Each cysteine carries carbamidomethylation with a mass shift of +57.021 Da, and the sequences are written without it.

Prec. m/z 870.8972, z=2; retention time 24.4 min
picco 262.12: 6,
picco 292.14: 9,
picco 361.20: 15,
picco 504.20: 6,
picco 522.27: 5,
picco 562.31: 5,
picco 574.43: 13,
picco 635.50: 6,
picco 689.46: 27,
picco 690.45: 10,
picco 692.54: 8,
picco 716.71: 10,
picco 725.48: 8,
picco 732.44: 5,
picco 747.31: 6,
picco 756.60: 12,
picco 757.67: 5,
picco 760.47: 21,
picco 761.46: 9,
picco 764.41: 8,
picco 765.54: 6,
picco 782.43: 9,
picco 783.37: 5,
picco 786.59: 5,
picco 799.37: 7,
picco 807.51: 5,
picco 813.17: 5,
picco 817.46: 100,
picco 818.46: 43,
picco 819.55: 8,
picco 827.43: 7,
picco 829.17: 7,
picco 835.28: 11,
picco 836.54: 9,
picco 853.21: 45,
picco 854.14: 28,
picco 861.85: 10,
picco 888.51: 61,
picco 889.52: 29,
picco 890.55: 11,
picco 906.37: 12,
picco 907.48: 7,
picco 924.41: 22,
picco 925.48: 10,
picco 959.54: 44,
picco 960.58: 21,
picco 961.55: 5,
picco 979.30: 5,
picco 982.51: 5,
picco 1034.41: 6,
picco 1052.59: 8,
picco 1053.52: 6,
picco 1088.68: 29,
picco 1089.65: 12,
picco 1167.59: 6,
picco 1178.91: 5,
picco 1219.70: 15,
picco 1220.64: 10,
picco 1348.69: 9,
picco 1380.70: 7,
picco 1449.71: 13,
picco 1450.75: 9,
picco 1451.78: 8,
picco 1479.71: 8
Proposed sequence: YQTEMEAAGADNVVSR, probability 0.99
Formula: C71H113N21O28S; Calculated monoisotopic mass: 1739.7785 Da; Protein match: Kinesin-like protein (Tb08.26A17.630, Q57XC6); Location: 648-663; Organism: Trypanosoma brucei
Peak identities:
| m/z | ion |
|---|---|
| 262.12 | y2 |
| 361.20 | y3 |
| 574.43 | y5 |
| 689.46 | y6 |
| 760.47 | y7 |
| 817.46 | y8 |
| 888.51 | y9 |
| 959.54 | y10 |
| 1088.68 | y11 |
| 1219.70 | y12 |
| 1348.69 | y13 |
| 1449.71 | y14 |
| 725.48 | y14++ |
| 292.14 | b2 |
| 522.27 | b4 |
| 782.43 | b6 |
| 853.21 | b7 |
| 924.41 | b8 |
| 1052.59 | b10 |
| 1167.59 | b11 |
| 1380.70 | b13 |
| 1479.71 | b14 |
| 799.37 | y8-H2O |
| 504.20 | b4-H2O |
| 764.41 | b6-H2O |
| 835.28 | b7-H2O |
| 906.37 | b8-H2O |
| 1034.41 | b10-H2O |
| 861.85 | parent-H2O++ |
| 690.45 | y6 isotope |
| 761.46 | y7 isotope |
| 783.37 | b6 isotope |
| 818.46 | y8 isotope |
| 854.14 | b7 isotope |
| 889.52 | y9 isotope |
| 925.48 | b8 isotope |
| 960.58 | y10 isotope |
| 1089.65 | y11 isotope |
| 1220.64 | y12 isotope |
| 1450.75 | y14 isotope |

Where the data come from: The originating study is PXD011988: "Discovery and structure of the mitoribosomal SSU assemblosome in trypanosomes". The biological material was derived from Trypanosoma brucei brucei TREU927. Experimental condition: strain: TREU927; material: affinity-purified mitoribosomal small subunit assembly intermediate. Enzymatic digestion was performed using trypsin. Acquired on LTQ Orbitrap Elite. Fragment m/z values are accurate only to about 0.5.